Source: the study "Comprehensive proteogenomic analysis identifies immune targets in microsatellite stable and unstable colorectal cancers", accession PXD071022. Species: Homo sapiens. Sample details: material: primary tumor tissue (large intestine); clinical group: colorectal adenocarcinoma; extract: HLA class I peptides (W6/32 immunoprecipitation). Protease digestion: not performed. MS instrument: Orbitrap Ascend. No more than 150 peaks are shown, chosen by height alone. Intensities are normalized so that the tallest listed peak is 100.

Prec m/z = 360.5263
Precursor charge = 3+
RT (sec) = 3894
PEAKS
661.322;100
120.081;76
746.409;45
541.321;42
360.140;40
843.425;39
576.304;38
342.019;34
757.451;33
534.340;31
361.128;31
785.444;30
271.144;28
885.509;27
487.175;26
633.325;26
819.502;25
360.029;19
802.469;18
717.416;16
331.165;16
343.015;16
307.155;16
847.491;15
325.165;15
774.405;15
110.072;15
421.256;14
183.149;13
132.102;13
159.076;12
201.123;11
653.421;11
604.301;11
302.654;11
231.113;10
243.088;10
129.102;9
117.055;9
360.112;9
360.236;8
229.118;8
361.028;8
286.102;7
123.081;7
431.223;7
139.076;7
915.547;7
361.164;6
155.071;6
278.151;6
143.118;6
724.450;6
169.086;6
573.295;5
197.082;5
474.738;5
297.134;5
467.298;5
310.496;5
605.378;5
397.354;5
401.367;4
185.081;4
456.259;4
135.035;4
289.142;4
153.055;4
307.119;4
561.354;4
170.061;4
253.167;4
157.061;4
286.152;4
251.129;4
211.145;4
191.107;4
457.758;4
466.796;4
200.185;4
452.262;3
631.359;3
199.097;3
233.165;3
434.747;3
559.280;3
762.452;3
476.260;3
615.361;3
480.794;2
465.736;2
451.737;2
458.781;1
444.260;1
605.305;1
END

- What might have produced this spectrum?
  FRYHGLSSL (0.98)

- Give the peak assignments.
  661.322 b5 | 120.081 immonium F | 746.409 a6 | 843.425 b7-18 | 576.304 a4 | 633.325 a5 | 331.165 b5^2+ | 774.405 b6 | 110.072 immonium H | 132.102 y1 | 201.123 y2-18 | 604.301 b4 | 302.654 b4^2+ | 431.223 b7^2+ | 474.738 b8^2+ | 465.736 b8-18^2+ | 605.305 b4 iso1

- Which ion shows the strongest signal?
  You are looking at b5 at m/z 661.322, which corresponds to the first 5 residues (FRYHG), charge 1+.

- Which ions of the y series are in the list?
  y1.

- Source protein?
  Transmembrane protein 205 (TMEM205, Q6UW68), residues 158 to 166.